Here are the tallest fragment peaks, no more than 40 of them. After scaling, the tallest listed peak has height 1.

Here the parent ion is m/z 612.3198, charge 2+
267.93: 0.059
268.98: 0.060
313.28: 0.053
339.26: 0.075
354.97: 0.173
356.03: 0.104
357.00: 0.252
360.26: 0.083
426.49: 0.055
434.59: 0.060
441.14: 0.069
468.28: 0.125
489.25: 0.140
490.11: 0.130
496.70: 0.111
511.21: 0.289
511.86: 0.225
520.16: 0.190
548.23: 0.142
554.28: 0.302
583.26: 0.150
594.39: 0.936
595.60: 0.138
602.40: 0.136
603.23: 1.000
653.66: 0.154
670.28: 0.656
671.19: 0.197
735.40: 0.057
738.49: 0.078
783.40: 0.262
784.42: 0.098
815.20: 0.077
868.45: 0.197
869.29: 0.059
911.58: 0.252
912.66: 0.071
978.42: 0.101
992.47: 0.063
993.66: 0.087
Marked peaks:
  339.26 y3 +ASR[Label:13C(6)]
  468.28 y4 +E
  583.26 y5 +D
  670.28 y6 +S
  783.40 y7 +I
  911.58 y8 +Q
  520.16 y9++ +Q
  313.28 b3 +LAQ
  441.14 b4 +Q
  554.28 b5 +I
  511.21 y9-H2O++
  738.49 b7-H2O
  868.45 b8-NH3
  603.23 parent-H2O++
  671.19 y6 isotope
  784.42 y7 isotope
  869.29 b8-NH3 isotope
  912.66 y8 isotope
Leading candidate: LAQQISDEASR[Label:13C(6)], high
Cleavages seen: 7 of 10 | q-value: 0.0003 | Precursor neutral mass: 1222.625 Da

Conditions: The biological material was derived from Homo sapiens. Digestion of the proteins employed trypsin. What were the spectra measured on? LTQ Orbitrap Elite. Expect fragment mass errors of up to 0.5 m/z.